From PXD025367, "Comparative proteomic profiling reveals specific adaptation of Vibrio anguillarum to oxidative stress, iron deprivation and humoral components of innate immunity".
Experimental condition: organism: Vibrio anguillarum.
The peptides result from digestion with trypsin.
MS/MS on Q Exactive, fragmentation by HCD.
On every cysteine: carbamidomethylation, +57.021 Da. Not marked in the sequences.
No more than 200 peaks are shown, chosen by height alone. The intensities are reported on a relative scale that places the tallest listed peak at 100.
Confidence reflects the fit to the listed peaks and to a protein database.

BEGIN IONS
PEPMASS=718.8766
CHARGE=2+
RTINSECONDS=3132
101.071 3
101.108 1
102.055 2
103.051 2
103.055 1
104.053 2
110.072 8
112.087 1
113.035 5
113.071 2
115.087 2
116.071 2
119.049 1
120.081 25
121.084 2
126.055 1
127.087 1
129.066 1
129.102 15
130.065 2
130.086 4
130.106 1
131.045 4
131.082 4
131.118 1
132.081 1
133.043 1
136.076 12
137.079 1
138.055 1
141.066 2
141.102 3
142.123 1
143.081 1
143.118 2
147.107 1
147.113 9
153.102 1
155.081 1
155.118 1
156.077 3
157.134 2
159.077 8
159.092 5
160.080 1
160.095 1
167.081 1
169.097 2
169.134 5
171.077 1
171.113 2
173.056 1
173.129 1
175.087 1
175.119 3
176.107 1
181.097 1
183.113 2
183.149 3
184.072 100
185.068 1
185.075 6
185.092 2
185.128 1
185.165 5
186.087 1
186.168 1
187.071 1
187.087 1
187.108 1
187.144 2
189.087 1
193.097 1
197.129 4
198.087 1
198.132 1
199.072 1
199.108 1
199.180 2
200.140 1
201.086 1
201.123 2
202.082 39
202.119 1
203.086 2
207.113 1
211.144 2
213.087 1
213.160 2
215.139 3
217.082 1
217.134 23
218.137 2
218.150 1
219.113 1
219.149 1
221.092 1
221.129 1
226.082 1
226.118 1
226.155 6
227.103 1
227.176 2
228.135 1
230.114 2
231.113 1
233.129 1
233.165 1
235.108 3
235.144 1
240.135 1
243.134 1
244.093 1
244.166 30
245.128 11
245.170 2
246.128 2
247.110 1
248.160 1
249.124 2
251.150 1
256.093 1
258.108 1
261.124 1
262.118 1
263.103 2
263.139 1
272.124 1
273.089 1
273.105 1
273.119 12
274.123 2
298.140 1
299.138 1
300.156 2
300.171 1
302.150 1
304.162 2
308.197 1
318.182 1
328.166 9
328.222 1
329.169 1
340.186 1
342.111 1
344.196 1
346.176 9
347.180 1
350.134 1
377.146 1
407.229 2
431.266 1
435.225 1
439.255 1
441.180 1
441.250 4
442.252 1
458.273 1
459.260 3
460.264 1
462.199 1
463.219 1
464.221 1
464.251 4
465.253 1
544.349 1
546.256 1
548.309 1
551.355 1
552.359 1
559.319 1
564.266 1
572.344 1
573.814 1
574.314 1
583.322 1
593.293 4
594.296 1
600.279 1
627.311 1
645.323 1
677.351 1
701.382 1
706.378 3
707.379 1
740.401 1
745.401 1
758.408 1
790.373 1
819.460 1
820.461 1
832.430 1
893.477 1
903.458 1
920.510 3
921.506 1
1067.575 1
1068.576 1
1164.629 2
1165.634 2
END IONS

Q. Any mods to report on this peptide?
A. Yes. Present: carbamylation on the N-terminus.

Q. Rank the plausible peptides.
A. {"(carb)-SAAPFTLIEGYPK": "90%"}

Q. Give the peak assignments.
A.
101.108 → Imm-K
102.055 → Imm-E
103.051 → a(1)
115.087 → int AA-28
120.081 → Imm-F
121.084 → Imm-F 13C
129.102 → y(1)-18
130.086 → y(1)-17
130.106 → y(1)-18 13C
131.045 → b(1)
136.076 → Imm-Y
137.079 → Imm-Y 13C
141.102 → int AP-28
143.081 → int AA
147.113 → y(1)
159.077 → int EG-28
160.080 → int EG-28 13C
169.097 → int AP
184.072 → b(2)-18
185.075 → b(2)-18 13C
187.071 → int EG
187.144 → int TL-28
193.097 → int GY-28
197.129 → int TL-18
198.132 → int TL-18 13C
199.180 → int LI-28
202.082 → b(2)
203.086 → b(2) 13C
215.139 → int TL
217.134 → int PF-28
218.137 → int PF-28 13C
221.092 → int GY
221.129 → int FT-28
226.155 → y(2)-18
227.176 → int LI
231.113 → int FT-18
233.129 → int YP-28
240.135 → int AAP
243.134 → int IE
244.166 → y(2)
245.128 → int PF
245.170 → y(2) 13C
249.124 → int FT
261.124 → int YP
273.119 → b(3)
274.123 → b(3) 13C
300.156 → int IEG
328.166 → int PFT-18
328.222 → int TLI
329.169 → int PFT-18 13C
346.176 → int PFT
347.180 → int PFT 13C
350.134 → int EGY
407.229 → y(3)
459.260 → int PFTL
460.264 → int PFTL 13C
463.219 → int IEGY
464.251 → y(4)
465.253 → y(4) 13C
572.344 → int PFTLI
573.814 → y(10)-18^2
574.314 → y(10)-18^2 13C
593.293 → y(5)
594.296 → y(5) 13C
600.279 → b(6)-18
701.382 → int PFTLIE
706.378 → y(6)
707.379 → y(6) 13C
819.460 → y(7)
820.461 → y(7) 13C
920.510 → y(8)
921.506 → y(8) 13C
1067.575 → y(9)
1068.576 → y(9) 13C
1164.629 → y(10)
1165.634 → y(10) 13C

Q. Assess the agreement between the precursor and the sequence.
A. Expected m/z 718.8746; deviation +2.7 ppm.